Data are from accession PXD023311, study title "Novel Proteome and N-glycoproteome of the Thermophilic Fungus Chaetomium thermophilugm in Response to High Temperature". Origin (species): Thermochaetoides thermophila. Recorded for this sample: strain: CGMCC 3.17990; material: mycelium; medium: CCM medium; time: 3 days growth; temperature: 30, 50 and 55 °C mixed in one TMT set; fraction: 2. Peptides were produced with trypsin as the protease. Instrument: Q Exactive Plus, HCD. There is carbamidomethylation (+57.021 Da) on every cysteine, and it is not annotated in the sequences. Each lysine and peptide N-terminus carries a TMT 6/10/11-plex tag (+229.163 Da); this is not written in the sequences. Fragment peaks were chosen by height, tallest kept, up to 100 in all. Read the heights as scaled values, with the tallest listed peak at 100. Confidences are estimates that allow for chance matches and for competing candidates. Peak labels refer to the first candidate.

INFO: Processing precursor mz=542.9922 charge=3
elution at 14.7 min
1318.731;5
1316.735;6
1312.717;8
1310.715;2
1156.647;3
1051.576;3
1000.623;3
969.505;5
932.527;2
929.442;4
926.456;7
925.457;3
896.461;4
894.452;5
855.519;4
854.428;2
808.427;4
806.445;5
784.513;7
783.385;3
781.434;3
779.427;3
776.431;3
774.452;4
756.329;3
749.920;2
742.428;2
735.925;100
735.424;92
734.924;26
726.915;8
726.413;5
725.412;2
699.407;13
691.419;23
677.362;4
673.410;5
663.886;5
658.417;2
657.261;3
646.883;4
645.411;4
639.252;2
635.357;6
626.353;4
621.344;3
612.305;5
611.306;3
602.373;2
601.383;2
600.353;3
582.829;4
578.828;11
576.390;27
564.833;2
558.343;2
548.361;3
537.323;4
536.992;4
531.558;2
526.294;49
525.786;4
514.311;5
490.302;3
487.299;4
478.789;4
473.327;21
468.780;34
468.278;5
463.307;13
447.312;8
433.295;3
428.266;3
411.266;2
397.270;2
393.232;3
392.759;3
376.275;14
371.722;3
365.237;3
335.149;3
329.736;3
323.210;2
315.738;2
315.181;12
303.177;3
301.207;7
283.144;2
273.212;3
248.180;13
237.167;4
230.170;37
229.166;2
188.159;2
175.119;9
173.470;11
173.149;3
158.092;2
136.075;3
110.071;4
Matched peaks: {"imm(Y)": 136.075, "whole tag": 230.170, "a1": 273.212, "b1": 301.207, "b2 2+": 329.736, "y1": 376.275, "b3 2+": 411.266, "y2": 463.307, "b4 2+": 468.780, "b5 2+": 526.294, "precursor-H2O 3+": 536.992, "precursor-H2O 3+ M+1": 537.323, "y3": 576.390, "b7 2+": 626.353, "y7 2+": 663.886, "y4-H2O": 673.410, "y4": 691.419, "y5": 806.445, "y6": 969.505, "b5": 1051.576}
Plausible peptides:
1) AKYDDLSK 0.99
Mods: only the fixed ones; Molecular formula: C65[13C]12H126N13[15N]3O21; Theoretical neutral mass: 1625.9597 Da; Source protein: Protein kinase domain-containing protein (CTHT_0036940, G0S7N3); Protein positions: 232-239; Protein's organism: Chaetomium thermophilum; Precursor neutral mass: 1625.955 Da; Residues the ladder does not order: none